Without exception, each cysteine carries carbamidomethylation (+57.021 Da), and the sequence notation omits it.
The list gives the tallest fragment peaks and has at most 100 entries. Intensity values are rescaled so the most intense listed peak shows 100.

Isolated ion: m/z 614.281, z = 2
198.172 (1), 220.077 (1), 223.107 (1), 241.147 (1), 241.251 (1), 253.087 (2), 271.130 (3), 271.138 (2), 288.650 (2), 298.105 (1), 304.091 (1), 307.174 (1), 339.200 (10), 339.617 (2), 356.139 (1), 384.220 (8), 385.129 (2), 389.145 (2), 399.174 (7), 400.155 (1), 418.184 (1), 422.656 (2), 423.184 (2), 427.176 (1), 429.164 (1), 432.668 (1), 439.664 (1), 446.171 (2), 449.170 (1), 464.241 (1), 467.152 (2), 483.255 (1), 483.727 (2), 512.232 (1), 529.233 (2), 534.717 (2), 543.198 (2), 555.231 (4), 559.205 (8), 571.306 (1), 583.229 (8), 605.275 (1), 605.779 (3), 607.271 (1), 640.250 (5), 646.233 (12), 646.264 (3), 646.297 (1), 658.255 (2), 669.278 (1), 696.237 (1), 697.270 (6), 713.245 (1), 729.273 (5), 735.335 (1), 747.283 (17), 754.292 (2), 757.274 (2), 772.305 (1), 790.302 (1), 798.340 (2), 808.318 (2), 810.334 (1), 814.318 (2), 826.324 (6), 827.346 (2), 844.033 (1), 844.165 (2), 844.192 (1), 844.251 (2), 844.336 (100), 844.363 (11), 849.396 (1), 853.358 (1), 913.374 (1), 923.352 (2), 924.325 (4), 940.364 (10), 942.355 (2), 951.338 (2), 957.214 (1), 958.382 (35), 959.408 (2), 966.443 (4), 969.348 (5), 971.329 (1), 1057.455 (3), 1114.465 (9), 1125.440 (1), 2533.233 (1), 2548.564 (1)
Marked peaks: {"y3+ +HGW": 399.174, "y4+ +C": 559.205, "y5+ +S": 646.233, "y6+ +T": 747.283, "y7+ +P": 844.336, "y8+ +N": 958.382, "y9+ +V": 1057.455, "y9++": 529.233, "y10+ +G": 1114.465, "b4+": 384.220, "b9+": 966.443, "b9++": 483.727, "b10++ +G": 512.232, "y6-H2O+": 729.273, "y7-H2O+": 826.324, "y8-H2O+": 940.364, "b5-NH3+": 464.241, "parent-H2O++": 605.275, "parent-NH3++": 605.779, "int GVN": 271.138, "int SCH": 385.129, "int PTSC": 446.171, "int PTSCH": 583.229, "int PTSCHG": 640.250}
Match: LGVNPTSCHGW
Estimated probability: 99%
PTMs: only the fixed ones | Molecular formula: C53H78N16O16S | Theoretical neutral mass: 1226.5502 Da | Cleavages seen: 10 of 10 | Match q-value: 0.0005 | Source protein: L-lactate dehydrogenase C chain (Ldhc, P00342) | Species: Mus musculus | Neutral mass: 1226.547 Da

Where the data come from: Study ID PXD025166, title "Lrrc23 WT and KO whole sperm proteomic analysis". The sample originates from Mus musculus. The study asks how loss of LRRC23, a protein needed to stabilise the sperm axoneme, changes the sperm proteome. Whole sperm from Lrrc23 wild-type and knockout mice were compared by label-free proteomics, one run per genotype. Sperm lysed in 6 M urea, methanol-chloroform precipitation, Rapigest, DTT reduction, iodoacetamide alkylation, in-solution trypsin digestion, C18 tip cleanup; nanoLC C18 18-min gradient on timsTOF Pro, positive mode. Conditions of this sample: material: sperm; genotype: wild type; extract: urea lysate, trypsin digest. The peptides come from proteins digested with trypsin. Acquired on timsTOF Pro.